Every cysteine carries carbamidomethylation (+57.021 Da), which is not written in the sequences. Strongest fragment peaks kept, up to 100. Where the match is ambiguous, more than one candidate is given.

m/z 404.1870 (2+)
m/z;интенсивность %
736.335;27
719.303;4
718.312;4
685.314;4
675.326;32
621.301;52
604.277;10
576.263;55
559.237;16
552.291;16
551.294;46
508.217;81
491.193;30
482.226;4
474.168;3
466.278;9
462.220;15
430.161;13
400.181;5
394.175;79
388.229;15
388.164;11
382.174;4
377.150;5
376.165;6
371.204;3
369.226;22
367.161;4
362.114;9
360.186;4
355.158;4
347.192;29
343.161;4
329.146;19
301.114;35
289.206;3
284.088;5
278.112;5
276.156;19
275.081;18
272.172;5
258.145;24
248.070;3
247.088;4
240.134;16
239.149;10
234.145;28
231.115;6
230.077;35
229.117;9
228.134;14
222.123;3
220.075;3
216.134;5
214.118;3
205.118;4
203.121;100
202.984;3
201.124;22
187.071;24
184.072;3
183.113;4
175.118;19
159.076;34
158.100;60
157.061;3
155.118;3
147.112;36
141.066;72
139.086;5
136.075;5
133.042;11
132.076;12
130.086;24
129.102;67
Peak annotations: 147.112: y1; 234.145: y2; 394.175: y3; 508.217: y4; 621.301: y5; 736.335: y6; 187.071: b2; 129.102: y1-H2O; 130.086: y1-NH3; 216.134: y2-H2O; 376.165: y3-H2O; 377.150: y3-NH3; 491.193: y4-NH3; 604.277: y5-NH3; 718.312: y6-H2O; 719.303: y6-NH3; 159.076: a2; 343.161: int. DLN; 362.114: int. NCS; 388.164: int. LNC; 133.042: immonium C(cam)
Peptide matches: {"ADLNCSK": "99%"}
Mods: only the fixed ones | Calculated mass: 806.3593 Da | Share of listed intensity explained: 39% | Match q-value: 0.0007 | Protein match: ORC ubiquitin ligase 1 (OBI1, Q5W0B1) | Protein positions: 334-340 | Species: Homo sapiens | Observed mass: 806.359 Da
Probable co-eluting peptide: MVNDAEK (2+, m/z 403.69): 231.115: b2; 276.156: y2; 347.192: y3; 462.220: y4; 576.263: y5; 675.326: y6

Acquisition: In terms of species, the sample is from Homo sapiens. The peptides come from proteins digested with trypsin. Instrument = Orbitrap Fusion; fragmentation = HCD.